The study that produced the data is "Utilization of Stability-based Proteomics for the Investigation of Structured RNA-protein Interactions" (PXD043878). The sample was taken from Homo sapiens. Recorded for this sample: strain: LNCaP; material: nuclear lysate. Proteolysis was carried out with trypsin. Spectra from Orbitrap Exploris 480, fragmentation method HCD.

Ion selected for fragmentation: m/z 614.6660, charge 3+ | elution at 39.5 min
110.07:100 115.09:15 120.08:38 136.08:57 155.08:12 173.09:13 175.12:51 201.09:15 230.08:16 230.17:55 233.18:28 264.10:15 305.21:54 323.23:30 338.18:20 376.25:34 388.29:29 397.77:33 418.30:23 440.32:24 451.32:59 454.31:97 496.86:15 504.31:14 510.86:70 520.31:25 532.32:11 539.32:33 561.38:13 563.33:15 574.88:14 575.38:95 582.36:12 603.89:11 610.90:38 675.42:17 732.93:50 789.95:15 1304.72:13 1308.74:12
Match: (tmtpro)-GK(tmtpro)LIEAEDNMN - very high, 99%
PTMs: a TMTpro tag on the N-terminus and a TMTpro tag on K2
Chemical formula: C66[13C]14H134N16[15N]4O26S
Calculated monoisotopic mass: 1840.9850 Da
Precursor mass error: -4.8 ppm
Intensity explained: 37%
Species: Homo sapiens
Measured neutral mass: 1840.976 Da
Termini: one end was not made by the enzyme
Stretches of unproven order: G1-K2, M10-N11
Peaks accounted for:
110.07:100[?] 115.09:15[?] 120.08:38[?] 136.08:57[?] 155.08:12[?] 173.09:13[?] 175.12:51[?] 201.09:15[?] 230.08:16[?] 230.17:55[?] 233.18:28[?] 264.10:15[y2] 305.21:54[tag ion] 323.23:30[?] 338.18:20[?] 376.25:34[?] 388.29:29[?] 397.77:33[b2(2+)] 418.30:23[?] 440.32:24[?] 451.32:59[?] 454.31:97[b3(2+)] 496.86:15[?] 504.31:14[?] 510.86:70[b4(2+)] 520.31:25[?] 532.32:11[?] 539.32:33[?] 561.38:13[?] 563.33:15[?] 574.88:14[?] 575.38:95[b5(2+)] 582.36:12[?] 603.89:11[?] 610.90:38[b6(2+)] 675.42:17[b7(2+)] 732.93:50[b8(2+)] 789.95:15[b9(2+)] 1304.72:13[?] 1308.74:12[?]